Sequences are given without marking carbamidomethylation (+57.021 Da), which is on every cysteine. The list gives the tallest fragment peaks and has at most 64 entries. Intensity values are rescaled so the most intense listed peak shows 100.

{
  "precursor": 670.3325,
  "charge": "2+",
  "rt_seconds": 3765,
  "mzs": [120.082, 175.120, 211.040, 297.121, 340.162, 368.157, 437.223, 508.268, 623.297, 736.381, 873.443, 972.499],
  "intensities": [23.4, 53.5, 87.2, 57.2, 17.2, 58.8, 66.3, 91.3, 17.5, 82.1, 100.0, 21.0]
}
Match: (pyro)-QAGGAVHLDWFR - near certain
Elemental formula: C62H86N18O16
Calculated monoisotopic mass: 1338.6469 Da
Mass error: +2.6 ppm
Backbone bonds with an ion: 7 of 11
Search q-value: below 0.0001
Protein: RepA, replication protein RepA (repA, Q576C7)
Location: 300-311
Protein's organism: Brucella abortus
Order not shown by the fragments: Q1-G4, W10-F11
Matched peaks: 175.120 [y1], 508.268 [y3], 623.297 [y4], 736.381 [y5], 873.443 [y6], 437.223 [y6(2+)], 972.499 [y7], 297.121 [b4], 368.157 [b5], 340.162 [a5], 120.082 [immonium F]

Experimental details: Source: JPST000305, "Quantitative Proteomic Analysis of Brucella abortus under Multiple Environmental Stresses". The sample analysed here came from Brucella abortus. Brucella abortus was exposed for 3 h to seven single stresses (serum, nutrient starvation, acid/heat/salt/osmotic, peroxide/nitric oxide, oxygen deficiency, iron limitation, polymyxin B) and a combined multi-stress, then compared with a control grown in tryptic soy broth. Label-free proteomics quantified the proteome changes, with two biological and two technical replicates per condition. Sample details: strain: 104-M; material: cells. Digestion of the proteins employed trypsin. Mass spectrometer: Q Exactive.